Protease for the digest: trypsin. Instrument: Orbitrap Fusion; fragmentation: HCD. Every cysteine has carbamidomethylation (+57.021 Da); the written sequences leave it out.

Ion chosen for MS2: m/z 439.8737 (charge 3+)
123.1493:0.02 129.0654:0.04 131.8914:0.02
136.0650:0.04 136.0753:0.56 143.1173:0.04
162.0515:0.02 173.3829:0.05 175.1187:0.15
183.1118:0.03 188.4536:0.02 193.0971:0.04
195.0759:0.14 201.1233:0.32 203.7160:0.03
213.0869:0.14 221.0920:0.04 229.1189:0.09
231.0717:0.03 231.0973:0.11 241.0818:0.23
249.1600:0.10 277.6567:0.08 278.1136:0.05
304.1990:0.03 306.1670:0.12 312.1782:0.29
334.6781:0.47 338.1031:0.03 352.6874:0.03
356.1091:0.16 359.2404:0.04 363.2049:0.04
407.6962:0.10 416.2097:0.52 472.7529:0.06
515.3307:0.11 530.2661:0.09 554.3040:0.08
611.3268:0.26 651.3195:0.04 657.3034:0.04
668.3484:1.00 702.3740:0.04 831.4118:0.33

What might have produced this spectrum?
{"EEDLYGGIEHR": 0.99}

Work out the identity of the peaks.
imm. Y at 136.0753, y1 at 175.1187, int(YG-28) at 193.0971, int(DL-28) at 201.1233, int(YG) at 221.0920, int(DL) at 229.1189, a2 at 231.0973, b2-18 at 241.0818, y4^2 at 277.6567, int(YGG) at 278.1136, y5^2 at 306.1670, y2 at 312.1782, y6^2 at 334.6781, b3-18 at 356.1091, y7-17^2 at 407.6962, y7^2 at 416.2097, y8^2 at 472.7529, y9^2 at 530.2661, y4 at 554.3040, y5 at 611.3268, y6-17 at 651.3195, y6 at 668.3484, y7 at 831.4118

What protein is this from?
Isocitrate dehydrogenase [NADP] (icd1, A0A0D8FWG7), residues 126 to 136.

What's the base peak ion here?
You are looking at y6 at m/z 668.3484, which corresponds to the last 6 residues (GGIEHR), charge 1+.